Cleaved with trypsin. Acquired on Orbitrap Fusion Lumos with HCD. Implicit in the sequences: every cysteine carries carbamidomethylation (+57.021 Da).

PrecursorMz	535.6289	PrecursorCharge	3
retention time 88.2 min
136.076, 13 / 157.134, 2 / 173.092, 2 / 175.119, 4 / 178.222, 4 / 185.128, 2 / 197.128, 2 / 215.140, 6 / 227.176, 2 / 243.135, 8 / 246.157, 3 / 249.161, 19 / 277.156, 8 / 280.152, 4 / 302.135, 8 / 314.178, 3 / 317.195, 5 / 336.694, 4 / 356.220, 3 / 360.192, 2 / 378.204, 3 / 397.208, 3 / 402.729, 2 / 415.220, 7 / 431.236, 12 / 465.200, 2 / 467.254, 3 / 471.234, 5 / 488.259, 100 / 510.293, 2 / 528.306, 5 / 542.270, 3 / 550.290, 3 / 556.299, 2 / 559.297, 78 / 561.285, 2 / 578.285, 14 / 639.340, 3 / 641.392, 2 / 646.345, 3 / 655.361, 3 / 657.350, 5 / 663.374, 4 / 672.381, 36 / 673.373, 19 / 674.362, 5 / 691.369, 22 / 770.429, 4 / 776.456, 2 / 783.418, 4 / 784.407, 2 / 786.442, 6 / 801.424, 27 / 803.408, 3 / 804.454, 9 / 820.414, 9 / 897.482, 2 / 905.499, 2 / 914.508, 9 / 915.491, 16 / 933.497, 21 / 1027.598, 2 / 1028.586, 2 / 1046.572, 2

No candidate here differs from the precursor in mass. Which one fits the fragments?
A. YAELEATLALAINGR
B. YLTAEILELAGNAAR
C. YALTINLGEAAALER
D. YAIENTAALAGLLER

Answer: B, YLTAEILELAGNAAR. Series b and y, matched ions: 1 for A, 19 for B, 2 for C and 1 for D.

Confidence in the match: confident, 99%
Peak identities: {"175.119": "y1 +R", "246.157": "y2 +A", "317.195": "y3 +A", "431.236": "y4 +N", "488.259": "y5 +G", "559.297": "y6 +A", "280.152": "y6^2", "672.381": "y7 +L", "336.694": "y7^2", "801.424": "y8 +E", "914.508": "y9 +L", "1027.598": "y10 +I", "277.156": "b2 +YL", "378.204": "b3 +T", "578.285": "b5 +AE", "691.369": "b6 +I", "804.454": "b7 +L", "933.497": "b8 +E", "1046.572": "b9 +L", "471.234": "y5-NH3", "542.270": "y6-NH3", "655.361": "y7-NH3", "783.418": "y8-H2O", "897.482": "y9-NH3", "360.192": "b3-H2O", "786.442": "b7-H2O", "915.491": "b8-H2O", "249.161": "a2", "550.290": "a5", "663.374": "a6", "776.456": "a7", "905.499": "a8", "157.134": "internal LA-CO", "173.092": "internal TA", "185.128": "internal LA", "197.128": "internal LT-H2O", "215.140": "internal LT", "227.176": "internal IL", "243.135": "internal EI", "302.135": "internal TAE", "356.220": "internal EIL", "415.220": "internal LTAE", "136.076": "immonium Y"}